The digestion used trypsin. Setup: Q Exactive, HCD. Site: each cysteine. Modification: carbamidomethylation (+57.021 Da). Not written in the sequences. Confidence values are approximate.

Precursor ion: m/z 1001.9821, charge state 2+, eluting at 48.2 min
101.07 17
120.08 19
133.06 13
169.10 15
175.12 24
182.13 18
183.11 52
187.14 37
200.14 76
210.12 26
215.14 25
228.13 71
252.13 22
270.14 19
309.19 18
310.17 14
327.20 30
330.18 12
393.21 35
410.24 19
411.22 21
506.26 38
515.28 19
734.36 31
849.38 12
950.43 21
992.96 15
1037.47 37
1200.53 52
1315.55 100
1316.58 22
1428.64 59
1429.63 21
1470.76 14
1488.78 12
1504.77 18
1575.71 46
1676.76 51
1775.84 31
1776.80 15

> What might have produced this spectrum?
QVVTFLDYSTDLDTTER
ID confidence: 0.99

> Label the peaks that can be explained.
175.12 y1 | 506.26 y4 | 734.36 y6 | 950.43 y8 | 1037.47 y9 | 1200.53 y10 | 1315.55 y11 | 1428.64 y12 | 1575.71 y13 | 1676.76 y14 | 1775.84 y15 | 228.13 b2 | 327.20 b3 | 210.12 b2-18 | 309.19 b3-18 | 310.17 b3-17 | 410.24 b4-18 | 411.22 b4-17 | 101.07 a1 | 200.14 a2 | 120.08 imm F

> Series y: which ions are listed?
y1, y4, y6, y8, y9, y10, y11, y12, y13, y14 and y15.

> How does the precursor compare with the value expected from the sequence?
Taking 1001.9838 as the calculated m/z, the error equals -1.7 ppm.